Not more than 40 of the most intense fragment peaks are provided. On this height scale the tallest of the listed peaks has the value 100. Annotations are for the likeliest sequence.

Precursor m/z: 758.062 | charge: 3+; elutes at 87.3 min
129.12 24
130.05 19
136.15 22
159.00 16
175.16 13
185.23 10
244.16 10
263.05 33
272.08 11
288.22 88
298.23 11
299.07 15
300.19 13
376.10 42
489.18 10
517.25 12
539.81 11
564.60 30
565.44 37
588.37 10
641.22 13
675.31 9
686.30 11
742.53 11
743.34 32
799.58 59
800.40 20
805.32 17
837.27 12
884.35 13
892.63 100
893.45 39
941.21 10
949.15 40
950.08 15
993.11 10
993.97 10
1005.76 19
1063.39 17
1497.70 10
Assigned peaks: 175.16: y1, 288.22: y2, 517.25: y4, 686.30: y11^2+, 799.58: y13^2+, 892.63: y14^2+, 949.15: y15^2+, 1005.76: y16^2+, 1063.39: y17^2+, 263.05: b2, 376.10: b3, 489.18: b4, 675.31: b5, 993.11: b16^2+, 743.34: y12^2+ or b12^2+, 159.00: immonium W
Plausible peptides:
- FDLLWLIQDKPDRDNDLR: 99%
Molecular formula: C102H158N28O31 | Share of listed intensity explained: 57% | Bonds covered: 9 of 17 | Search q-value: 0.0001 | From protein: DNA replication licensing factor mcm7-B (mcm7-b, Q7ZXB1) | Protein positions: 514-531 | Species: Xenopus laevis | Precursor neutral mass: 2271.164 Da | Residues whose order the peaks leave open: Q8-D14, N15-D16

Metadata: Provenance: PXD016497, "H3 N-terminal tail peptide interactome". organism=Xenopus laevis. Recorded for this sample: material: egg extract; extract: biotinylated H3.3 N-terminal tail peptide pull-down, streptavidin beads. Proteolytic enzyme: trypsin. Precursors were fragmented using HCD; instrument: Orbitrap Fusion. Low-resolution MS/MS; allow 0.5 m/z on fragment masses.